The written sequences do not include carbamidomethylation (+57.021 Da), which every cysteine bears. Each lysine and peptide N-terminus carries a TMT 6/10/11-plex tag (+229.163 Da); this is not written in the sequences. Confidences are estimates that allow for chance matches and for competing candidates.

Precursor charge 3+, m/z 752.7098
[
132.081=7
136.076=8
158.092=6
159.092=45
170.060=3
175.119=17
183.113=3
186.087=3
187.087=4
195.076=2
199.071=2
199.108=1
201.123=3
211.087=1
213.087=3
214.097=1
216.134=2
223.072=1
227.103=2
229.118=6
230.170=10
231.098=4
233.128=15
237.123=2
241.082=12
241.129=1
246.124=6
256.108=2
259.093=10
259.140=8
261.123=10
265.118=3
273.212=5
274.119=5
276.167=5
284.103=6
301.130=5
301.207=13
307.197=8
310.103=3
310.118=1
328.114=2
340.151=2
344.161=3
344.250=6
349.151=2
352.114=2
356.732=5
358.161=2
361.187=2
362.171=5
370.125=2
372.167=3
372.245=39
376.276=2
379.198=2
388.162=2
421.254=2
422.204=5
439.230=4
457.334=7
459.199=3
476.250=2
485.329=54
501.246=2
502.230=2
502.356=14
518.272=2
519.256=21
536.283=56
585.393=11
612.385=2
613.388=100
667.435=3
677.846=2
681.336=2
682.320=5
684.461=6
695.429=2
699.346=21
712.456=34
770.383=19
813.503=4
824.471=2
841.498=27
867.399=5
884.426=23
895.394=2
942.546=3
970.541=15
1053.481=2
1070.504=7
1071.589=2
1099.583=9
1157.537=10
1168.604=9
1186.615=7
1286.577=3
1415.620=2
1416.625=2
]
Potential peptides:
1. AALQVEEESWNAYPYTR, probability 99%
Mods: only the fixed ones; Molecular formula: C99[13C]4H151N24[15N]O32; Error: +0.6 ppm; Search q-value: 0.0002; Protein's organism: Rattus norvegicus; Measured neutral mass: 2255.108 Da
Fragment ions:
* 136.076 = immonium Y
* 158.092 = y1-17
* 159.092 = immonium W
* 175.119 = y1
* 186.087 = internal NA
* 201.123 = internal VE-28
* 229.118 = internal VE
* 230.170 = cleaved tag
* 231.098 = internal EE-28
* 233.128 = internal YP-28
* 237.123 = internal YT-28
* 241.082 = internal EE-18
* 246.124 = internal SW-28
* 256.108 = internal SW-18
* 259.093 = internal EE
* 259.140 = y2-17
* 261.123 = internal YP
* 265.118 = internal YT
* 273.212 = a1
* 274.119 = internal SW
* 276.167 = y2
* 301.130 = internal WN
* 301.207 = b1
* 340.151 = internal VEE-18
* 344.161 = internal PYT-18
* 344.250 = a2
* 349.151 = internal NAY
* 358.161 = internal VEE
* 362.171 = internal PYT
* 372.167 = internal WNA
* 372.245 = b2
* 388.162 = internal SWN
* 422.204 = y3-17
* 439.230 = y3
* 457.334 = a3
* 459.199 = internal SWNA
* 485.329 = b3
* 518.272 = y4-18
* 519.256 = y4-17
* 536.283 = y4
* 585.393 = a4
* 613.388 = b4
* 681.336 = y5-18
* 682.320 = y5-17
* 684.461 = a5
* 695.429 = b5-17
* 699.346 = y5
* 712.456 = b5
* 770.383 = y6
* 813.503 = a6
* 824.471 = b6-17
* 841.498 = b6
* 867.399 = y7-17
* 884.426 = y7
* 942.546 = a7
* 970.541 = b7
* 1053.481 = y8-17
* 1070.504 = y8
* 1071.589 = a8
* 1099.583 = b8
* 1157.537 = y9
* 1168.604 = b9-18
* 1186.615 = b9
* 1286.577 = y10
* 1415.620 = y11
* 1416.625 = y11 M+1

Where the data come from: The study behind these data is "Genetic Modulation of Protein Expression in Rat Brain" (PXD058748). The origin of the sample is Rattus norvegicus. Sample details: material: whole brain. The protease here was trypsin. Fragmentation was carried out by HCD, with Orbitrap Fusion as the instrument.